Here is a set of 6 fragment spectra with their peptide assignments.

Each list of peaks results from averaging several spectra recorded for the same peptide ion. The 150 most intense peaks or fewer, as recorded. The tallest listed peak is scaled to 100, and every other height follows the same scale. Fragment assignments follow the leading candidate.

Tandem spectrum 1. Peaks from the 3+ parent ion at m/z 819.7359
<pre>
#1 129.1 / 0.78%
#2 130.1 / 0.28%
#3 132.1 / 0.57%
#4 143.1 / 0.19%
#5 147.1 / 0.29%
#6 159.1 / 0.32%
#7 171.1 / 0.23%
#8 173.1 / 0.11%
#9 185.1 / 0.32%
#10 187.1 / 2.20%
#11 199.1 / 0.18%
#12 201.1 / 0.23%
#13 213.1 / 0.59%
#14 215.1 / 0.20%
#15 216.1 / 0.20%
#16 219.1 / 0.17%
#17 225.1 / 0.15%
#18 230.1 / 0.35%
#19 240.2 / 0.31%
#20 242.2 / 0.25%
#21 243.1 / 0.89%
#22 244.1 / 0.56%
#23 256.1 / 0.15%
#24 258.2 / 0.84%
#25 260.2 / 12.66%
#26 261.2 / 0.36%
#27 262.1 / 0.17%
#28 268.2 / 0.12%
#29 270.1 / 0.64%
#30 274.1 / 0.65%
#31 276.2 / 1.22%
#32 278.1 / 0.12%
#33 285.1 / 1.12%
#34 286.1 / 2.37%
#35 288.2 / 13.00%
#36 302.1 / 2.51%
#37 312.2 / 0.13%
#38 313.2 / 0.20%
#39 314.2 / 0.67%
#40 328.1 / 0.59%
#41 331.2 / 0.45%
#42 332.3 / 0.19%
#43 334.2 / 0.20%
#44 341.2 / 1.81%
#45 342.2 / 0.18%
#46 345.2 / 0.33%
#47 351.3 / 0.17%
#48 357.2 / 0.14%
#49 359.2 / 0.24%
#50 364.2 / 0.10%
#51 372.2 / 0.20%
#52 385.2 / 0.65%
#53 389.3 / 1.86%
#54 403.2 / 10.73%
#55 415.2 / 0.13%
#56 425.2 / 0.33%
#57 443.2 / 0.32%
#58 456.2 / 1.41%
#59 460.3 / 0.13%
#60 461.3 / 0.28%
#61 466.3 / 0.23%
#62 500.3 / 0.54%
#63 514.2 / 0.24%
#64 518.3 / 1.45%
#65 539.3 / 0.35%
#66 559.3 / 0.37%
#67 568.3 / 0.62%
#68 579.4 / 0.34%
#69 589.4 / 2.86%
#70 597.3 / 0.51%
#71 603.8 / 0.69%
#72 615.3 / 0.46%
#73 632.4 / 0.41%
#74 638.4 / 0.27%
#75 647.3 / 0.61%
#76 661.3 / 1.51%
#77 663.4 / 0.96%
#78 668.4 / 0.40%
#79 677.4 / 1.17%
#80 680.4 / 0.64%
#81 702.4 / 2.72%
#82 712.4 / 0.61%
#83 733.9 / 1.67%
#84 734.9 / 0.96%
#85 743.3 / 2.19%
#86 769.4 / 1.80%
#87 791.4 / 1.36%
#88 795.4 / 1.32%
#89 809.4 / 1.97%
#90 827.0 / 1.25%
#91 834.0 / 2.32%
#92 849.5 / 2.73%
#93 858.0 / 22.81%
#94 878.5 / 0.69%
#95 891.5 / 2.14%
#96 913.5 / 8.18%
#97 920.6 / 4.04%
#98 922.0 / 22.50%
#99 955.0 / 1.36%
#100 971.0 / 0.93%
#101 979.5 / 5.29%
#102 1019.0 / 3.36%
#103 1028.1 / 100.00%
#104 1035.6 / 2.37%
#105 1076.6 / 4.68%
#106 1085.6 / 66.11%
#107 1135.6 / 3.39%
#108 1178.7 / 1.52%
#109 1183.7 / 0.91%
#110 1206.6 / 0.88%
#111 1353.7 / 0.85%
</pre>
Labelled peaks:
- 260.2: a2
- 288.2: b2
- 403.2: b3
- 589.4: y5
- 702.4: y6
- 743.3: b6
- 849.5: y7
- 858.0: y15++
- 920.6: y8
- 922.0: y16++
- 979.5: y17++
- 1019.0: y18-H2O++
- 1028.1: y18++
- 1035.6: y9
- 1085.6: y19++
Sequence: TWDPDQPPRDLTDAFLAEIEK, 99%

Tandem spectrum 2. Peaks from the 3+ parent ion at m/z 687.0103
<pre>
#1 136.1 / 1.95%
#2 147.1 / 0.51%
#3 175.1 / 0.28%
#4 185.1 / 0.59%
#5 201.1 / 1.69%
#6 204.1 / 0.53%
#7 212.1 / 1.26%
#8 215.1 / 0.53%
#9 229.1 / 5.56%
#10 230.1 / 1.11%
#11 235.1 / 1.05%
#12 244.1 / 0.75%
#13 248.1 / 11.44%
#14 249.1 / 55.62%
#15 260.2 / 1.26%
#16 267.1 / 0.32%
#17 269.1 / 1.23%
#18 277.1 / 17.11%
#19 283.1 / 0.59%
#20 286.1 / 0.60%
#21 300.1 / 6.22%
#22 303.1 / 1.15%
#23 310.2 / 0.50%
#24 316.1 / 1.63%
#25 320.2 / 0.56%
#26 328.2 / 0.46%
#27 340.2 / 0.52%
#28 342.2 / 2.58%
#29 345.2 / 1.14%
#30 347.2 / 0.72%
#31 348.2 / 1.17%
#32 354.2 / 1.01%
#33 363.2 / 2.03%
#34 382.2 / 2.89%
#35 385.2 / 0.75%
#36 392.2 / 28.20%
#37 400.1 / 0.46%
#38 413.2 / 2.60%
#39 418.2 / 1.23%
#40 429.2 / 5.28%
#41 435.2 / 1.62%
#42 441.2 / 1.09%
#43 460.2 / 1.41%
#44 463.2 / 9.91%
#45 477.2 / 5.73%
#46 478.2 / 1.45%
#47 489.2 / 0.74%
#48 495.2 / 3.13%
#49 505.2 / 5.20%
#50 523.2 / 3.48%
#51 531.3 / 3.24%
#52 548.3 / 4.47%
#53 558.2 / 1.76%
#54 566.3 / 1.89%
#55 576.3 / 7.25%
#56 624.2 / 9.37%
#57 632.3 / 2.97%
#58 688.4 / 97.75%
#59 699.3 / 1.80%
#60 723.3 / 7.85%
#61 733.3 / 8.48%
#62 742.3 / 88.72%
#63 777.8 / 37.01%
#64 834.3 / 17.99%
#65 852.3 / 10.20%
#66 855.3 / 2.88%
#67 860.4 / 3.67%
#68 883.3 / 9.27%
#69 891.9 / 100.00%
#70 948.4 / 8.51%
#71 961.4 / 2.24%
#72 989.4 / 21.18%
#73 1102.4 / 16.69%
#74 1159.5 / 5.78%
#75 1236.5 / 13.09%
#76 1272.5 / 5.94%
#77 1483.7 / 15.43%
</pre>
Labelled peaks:
- 248.1: y2
- 249.1: a2
- 277.1: b2
- 363.2: y3
- 392.2: b3
- 463.2: y12+++
- 477.2: a4
- 505.2: b4
- 523.2: y4
- 548.3: a5
- 576.3: b5
- 624.2: y5
- 723.3: y6
- 733.3: y13-H2O++
- 742.3: y13++
- 777.8: y14++
- 834.3: y7-H2O or y15++
- 852.3: y7
- 883.3: y16-NH3++ or y16-H2O++
- 891.9: y16++
- 989.4: y8
- 1102.4: y9
- 1272.5: y11
- 1483.7: y13
Sequence: YIDLAPNGLLHEVTC(+57.02)DTK, 99%

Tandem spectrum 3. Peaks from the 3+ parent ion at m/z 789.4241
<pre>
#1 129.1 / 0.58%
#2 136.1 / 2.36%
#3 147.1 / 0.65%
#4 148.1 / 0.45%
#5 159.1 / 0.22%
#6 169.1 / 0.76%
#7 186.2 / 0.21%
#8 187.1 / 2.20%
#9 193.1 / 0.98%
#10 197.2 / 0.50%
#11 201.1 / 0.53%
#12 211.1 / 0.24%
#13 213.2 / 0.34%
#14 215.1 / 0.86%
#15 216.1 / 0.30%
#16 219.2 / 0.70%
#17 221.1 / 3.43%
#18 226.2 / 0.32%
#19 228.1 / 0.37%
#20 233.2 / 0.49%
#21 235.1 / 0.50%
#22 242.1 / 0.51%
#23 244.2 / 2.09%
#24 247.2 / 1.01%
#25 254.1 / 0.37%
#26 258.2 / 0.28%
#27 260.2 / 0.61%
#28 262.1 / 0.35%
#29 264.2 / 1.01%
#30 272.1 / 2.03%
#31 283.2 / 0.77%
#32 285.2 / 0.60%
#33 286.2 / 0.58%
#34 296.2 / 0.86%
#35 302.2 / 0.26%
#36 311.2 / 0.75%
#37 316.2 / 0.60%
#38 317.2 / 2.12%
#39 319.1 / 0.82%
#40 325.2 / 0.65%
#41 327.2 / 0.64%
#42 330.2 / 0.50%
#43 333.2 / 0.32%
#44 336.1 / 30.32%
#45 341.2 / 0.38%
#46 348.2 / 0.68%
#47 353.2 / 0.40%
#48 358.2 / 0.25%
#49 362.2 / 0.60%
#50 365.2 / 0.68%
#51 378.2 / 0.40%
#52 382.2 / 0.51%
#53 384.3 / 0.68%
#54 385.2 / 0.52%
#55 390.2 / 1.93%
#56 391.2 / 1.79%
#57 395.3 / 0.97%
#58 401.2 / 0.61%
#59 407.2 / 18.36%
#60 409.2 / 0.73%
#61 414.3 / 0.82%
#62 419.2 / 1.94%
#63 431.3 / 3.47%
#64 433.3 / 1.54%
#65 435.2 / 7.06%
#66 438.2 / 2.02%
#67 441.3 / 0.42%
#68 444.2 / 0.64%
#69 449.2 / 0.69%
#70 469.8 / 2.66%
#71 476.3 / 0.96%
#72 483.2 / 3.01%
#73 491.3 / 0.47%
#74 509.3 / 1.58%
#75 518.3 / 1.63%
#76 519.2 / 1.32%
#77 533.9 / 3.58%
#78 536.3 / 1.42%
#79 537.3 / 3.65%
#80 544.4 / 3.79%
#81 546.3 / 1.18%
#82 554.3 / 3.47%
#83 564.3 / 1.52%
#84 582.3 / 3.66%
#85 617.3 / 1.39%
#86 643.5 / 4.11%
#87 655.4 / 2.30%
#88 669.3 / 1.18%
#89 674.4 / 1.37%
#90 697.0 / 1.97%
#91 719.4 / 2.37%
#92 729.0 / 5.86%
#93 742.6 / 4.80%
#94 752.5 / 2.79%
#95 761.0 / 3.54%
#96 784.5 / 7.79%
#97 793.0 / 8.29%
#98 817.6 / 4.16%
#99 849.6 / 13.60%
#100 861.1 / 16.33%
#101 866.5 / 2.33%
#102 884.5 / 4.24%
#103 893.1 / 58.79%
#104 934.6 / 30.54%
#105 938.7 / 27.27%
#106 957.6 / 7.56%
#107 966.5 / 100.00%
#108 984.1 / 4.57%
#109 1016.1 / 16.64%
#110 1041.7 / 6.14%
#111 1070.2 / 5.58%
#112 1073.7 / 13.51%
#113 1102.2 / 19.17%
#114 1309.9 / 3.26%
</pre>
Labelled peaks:
- 221.1: b2
- 317.2: y3
- 336.1: b3
- 407.2: a4
- 431.3: y4
- 435.2: b4
- 469.8: y9++
- 533.9: y10++
- 544.4: y5
- 554.3: a5
- 582.3: b5
- 643.5: y6
- 655.4: y12++
- 729.0: y13++
- 742.6: y7
- 793.0: y14++
- 849.6: y15++
- 893.1: y16++
- 938.7: y9
- 957.6: y17-H2O++
- 966.5: y17++
- 1016.1: y18++
- 1073.7: y19++
- 1309.9: y12
Sequence: YGDVFSLQM(+15.99)GWKPVVVINGLK, 99%

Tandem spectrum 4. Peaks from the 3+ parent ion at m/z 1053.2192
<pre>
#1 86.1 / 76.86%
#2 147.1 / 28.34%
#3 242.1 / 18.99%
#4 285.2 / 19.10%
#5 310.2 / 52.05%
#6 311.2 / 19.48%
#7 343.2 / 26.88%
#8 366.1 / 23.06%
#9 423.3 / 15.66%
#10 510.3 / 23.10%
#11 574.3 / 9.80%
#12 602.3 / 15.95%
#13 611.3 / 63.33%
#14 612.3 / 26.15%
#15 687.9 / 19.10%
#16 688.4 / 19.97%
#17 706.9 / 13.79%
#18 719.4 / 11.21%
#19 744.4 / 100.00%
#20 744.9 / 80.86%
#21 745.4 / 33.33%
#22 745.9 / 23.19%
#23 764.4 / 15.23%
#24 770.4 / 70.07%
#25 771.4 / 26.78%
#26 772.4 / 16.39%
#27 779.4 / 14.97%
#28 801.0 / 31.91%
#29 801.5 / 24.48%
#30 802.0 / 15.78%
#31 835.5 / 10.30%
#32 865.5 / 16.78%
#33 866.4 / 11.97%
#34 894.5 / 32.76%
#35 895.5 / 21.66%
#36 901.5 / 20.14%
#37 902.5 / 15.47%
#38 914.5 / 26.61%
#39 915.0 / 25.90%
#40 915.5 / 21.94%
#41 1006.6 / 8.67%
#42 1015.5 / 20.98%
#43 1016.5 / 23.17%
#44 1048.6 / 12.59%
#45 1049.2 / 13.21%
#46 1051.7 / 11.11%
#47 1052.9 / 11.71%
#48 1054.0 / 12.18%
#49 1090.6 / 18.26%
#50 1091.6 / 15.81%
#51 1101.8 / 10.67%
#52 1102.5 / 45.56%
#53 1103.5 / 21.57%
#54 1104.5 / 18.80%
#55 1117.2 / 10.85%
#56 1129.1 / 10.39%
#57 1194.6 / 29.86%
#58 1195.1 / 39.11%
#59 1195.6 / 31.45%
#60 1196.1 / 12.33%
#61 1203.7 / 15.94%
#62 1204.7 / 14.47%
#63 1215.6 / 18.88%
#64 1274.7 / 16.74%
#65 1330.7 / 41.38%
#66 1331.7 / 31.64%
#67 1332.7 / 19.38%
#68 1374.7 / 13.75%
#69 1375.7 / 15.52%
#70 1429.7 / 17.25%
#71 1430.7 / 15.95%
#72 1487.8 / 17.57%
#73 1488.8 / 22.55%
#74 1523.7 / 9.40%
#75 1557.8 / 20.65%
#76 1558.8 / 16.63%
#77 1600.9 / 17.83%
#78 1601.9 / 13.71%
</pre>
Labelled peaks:
- 86.1: immonium L/I
- 147.1: y1
- 310.2: y2
- 423.3: y3
- 510.3: y4
- 611.3: b6
- 612.3: b6 isotope
- 744.4: b14++
- 770.4: y6
- 771.4: y6 isotope
- 779.4: y13++
- 801.0: b15++
- 894.5: b8
- 895.5: b8 isotope
- 901.5: y7
- 914.5: b17++
- 1015.5: y8
- 1090.6: b10
- 1091.6: b10 isotope
- 1102.5: y9
- 1103.5: y9 isotope
- 1129.1: b21++
- 1194.6: b22++
- 1203.7: b11
- 1204.7: b11 isotope
- 1215.6: y10
- 1274.7: y22++
- 1330.7: y11
- 1331.7: y11 isotope
- 1374.7: b13
- 1429.7: y12
- 1430.7: y12 isotope
- 1487.8: b14
- 1488.8: y27-H2O++
- 1557.8: y13
- 1558.8: y13 isotope
- 1600.9: b15
- 1601.9: b15 isotope
Sequence: YPPGPVPWPVLGNLLQVDLSNMPYSLYK, 99%

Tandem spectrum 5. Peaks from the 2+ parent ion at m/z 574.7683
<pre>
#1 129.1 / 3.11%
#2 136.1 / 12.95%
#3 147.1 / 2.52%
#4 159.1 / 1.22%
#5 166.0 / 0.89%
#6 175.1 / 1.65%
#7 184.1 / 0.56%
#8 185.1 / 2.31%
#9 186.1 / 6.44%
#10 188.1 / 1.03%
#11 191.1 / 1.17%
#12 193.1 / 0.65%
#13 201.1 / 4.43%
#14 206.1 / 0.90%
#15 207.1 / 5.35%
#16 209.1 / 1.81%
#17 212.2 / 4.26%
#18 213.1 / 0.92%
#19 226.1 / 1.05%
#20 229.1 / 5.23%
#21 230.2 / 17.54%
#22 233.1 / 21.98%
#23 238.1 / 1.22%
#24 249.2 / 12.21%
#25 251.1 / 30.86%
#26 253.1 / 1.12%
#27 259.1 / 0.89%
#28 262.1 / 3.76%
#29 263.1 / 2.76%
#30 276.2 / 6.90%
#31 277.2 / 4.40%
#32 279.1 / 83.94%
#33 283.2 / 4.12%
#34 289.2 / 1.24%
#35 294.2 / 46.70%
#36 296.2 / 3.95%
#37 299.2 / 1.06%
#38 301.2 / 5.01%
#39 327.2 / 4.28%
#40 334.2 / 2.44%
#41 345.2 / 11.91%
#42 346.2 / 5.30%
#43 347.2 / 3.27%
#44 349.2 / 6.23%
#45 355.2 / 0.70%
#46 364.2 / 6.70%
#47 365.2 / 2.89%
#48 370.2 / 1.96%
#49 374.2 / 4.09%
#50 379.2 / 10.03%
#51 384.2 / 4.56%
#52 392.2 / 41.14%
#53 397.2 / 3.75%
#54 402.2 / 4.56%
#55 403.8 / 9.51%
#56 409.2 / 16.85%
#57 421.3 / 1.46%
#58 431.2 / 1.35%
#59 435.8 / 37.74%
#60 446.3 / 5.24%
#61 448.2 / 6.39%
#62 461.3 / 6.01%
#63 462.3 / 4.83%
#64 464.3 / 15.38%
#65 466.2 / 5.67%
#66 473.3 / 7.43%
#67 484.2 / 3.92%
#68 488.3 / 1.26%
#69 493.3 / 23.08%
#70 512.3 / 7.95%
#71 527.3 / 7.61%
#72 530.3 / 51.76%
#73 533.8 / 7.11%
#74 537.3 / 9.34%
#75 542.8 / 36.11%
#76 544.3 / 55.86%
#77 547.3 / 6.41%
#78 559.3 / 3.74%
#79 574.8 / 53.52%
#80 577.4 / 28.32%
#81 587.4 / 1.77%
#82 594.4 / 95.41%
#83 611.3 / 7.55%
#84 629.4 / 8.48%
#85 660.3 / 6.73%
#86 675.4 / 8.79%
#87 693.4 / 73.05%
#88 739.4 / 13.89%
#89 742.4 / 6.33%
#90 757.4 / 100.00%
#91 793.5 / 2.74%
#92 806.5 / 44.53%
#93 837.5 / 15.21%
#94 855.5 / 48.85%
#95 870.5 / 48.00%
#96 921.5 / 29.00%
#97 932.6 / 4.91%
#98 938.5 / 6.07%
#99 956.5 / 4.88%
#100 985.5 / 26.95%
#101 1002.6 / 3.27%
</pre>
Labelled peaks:
- 129.1: y1-H2O
- 147.1: y1
- 251.1: a2
- 276.2: y2-H2O
- 279.1: b2
- 294.2: y2
- 364.2: a3
- 374.2: b3-H2O
- 379.2: y6++
- 392.2: b3
- 409.2: y3
- 435.8: y7++
- 527.3: a4
- 537.3: y4
- 577.4: y5-NH3
- 594.4: y5
- 739.4: y6-H2O
- 757.4: y6
- 837.5: b7-H2O
- 855.5: b7
- 870.5: y7
- 985.5: y8
- 1002.6: b8
Sequence: YDLYGKDM(+15.99)K, 99%

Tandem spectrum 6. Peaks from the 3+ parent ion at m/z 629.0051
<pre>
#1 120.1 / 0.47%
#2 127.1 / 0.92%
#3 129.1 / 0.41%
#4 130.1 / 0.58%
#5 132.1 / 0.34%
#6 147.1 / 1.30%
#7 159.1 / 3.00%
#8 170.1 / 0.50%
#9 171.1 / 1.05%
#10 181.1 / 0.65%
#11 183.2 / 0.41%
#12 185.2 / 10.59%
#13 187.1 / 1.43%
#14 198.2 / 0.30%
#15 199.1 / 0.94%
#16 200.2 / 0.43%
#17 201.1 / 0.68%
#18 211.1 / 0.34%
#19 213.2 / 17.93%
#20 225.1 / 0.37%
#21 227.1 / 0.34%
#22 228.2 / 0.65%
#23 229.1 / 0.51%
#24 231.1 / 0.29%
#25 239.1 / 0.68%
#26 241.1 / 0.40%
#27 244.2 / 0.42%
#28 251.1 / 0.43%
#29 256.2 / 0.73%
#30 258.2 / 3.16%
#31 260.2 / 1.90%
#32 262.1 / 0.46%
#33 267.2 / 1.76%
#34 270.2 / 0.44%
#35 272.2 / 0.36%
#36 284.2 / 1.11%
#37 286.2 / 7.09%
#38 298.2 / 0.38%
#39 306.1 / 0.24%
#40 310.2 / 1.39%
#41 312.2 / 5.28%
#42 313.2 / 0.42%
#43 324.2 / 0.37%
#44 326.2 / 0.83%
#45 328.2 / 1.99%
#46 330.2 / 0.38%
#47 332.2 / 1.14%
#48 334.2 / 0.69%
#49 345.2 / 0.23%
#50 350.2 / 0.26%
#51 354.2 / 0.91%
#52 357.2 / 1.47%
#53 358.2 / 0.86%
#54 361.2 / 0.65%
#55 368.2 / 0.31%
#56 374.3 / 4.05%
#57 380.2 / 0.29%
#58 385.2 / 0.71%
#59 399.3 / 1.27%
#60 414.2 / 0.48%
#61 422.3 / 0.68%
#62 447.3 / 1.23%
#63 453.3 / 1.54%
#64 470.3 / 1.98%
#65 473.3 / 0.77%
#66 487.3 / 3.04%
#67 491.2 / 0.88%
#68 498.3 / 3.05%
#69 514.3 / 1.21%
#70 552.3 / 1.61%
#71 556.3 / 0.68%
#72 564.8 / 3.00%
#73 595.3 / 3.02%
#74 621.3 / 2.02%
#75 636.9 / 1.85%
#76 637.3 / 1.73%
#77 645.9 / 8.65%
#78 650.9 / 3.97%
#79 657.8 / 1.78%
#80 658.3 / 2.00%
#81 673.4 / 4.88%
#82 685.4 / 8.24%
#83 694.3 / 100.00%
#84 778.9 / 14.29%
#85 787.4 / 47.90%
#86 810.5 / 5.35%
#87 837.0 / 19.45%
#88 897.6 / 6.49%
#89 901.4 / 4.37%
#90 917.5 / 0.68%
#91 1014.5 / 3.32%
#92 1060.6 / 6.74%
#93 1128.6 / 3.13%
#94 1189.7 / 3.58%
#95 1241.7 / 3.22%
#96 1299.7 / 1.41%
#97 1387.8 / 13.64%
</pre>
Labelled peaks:
- 159.1: immonium W
- 185.2: a2
- 213.2: b2
- 312.2: b3
- 374.3: y3
- 487.3: y4
- 498.3: b4
- 645.9: y10++
- 673.4: y5
- 685.4: y11-H2O++
- 694.3: y11++
- 778.9: y12-NH3++ or y12-H2O++
- 787.4: y12++
- 810.5: y6
- 837.0: y13++
- 897.6: y7
- 1060.6: y8
- 1189.7: y9
- 1387.8: y11
Sequence: VLVWPTEYSHWINIK, 99%

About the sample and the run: Source species: Rattus norvegicus. The spectra were recorded with CID fragmentation. The fragment scans are low resolution (about ±0.5 m/z).